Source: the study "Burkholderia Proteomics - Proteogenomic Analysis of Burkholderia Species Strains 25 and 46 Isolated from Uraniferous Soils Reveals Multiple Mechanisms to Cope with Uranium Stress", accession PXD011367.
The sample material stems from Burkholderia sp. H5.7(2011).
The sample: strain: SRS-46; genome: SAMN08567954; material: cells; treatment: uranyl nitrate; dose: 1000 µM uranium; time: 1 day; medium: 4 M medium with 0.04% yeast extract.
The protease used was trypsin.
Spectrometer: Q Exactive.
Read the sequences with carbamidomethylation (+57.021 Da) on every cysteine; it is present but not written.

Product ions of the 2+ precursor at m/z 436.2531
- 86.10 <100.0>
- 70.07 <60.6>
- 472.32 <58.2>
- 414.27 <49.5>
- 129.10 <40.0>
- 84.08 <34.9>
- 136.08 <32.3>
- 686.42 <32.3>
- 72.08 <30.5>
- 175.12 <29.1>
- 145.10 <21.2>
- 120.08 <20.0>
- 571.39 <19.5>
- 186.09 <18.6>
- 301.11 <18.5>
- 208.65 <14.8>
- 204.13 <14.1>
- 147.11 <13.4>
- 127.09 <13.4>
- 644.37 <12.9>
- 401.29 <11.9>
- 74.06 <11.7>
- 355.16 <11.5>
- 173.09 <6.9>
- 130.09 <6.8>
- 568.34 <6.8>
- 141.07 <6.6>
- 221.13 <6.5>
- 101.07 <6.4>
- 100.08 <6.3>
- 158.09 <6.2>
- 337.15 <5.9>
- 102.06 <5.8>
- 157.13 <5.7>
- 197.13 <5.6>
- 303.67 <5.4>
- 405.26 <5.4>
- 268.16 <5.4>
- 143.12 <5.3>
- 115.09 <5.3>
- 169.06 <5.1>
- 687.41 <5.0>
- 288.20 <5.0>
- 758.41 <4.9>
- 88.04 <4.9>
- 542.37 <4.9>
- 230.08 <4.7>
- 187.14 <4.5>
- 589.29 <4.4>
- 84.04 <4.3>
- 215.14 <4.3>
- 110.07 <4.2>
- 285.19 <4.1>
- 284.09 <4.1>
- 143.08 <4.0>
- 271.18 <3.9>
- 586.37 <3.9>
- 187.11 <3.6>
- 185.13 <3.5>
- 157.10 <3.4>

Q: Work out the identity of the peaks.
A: 175.12 -> y1; 288.20 -> y2; 401.29 -> y3; 472.32 -> y4; 571.39 -> y5; 686.42 -> y6; 186.09 -> b2; 301.11 -> b3; 271.18 -> y2-NH3; 169.06 -> b2-NH3; 284.09 -> b3-NH3; 158.09 -> a2; 72.08 -> immonium V; 86.10 -> immonium L/I; 88.04 -> immonium D

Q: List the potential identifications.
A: ANDVAIIR (0.99)

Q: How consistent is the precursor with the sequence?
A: Theory gives m/z 436.2534; the error is then -0.8 ppm.

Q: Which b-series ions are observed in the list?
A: b2 and b3.